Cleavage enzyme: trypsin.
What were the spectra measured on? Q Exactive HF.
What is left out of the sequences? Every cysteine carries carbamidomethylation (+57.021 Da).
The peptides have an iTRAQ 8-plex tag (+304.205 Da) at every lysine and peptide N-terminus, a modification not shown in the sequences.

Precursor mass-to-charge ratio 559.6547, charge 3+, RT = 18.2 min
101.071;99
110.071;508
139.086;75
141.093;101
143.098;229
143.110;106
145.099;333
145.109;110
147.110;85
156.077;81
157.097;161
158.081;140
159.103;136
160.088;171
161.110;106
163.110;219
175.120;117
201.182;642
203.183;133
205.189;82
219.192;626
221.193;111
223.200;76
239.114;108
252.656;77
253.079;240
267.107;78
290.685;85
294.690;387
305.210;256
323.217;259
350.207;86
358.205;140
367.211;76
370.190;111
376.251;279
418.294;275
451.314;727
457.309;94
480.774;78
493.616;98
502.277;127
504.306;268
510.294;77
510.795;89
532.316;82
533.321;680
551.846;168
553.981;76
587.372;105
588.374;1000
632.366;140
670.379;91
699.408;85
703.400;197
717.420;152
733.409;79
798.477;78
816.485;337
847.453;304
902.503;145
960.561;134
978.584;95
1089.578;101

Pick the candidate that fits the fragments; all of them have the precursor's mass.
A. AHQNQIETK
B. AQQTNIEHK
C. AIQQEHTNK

B
Ion types: b and y; matched: 2 for A, 10 for B and 2 for C.

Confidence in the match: high
Fragment matches: 451.314 = y(1); 588.374 = y(2); 294.690 = y(2)^2+; 717.420 = y(3); 376.251 = b(1); 504.306 = b(2); 632.366 = b(3); 733.409 = b(4); 847.453 = b(5); 1089.578 = b(7); 699.408 = y(3)-H2O; 350.207 = y(3)-H2O^2+; 553.981 = parent-NH3^3+; 101.071 = Q immonium; 110.071 = H immonium; 305.210 = cleaved tag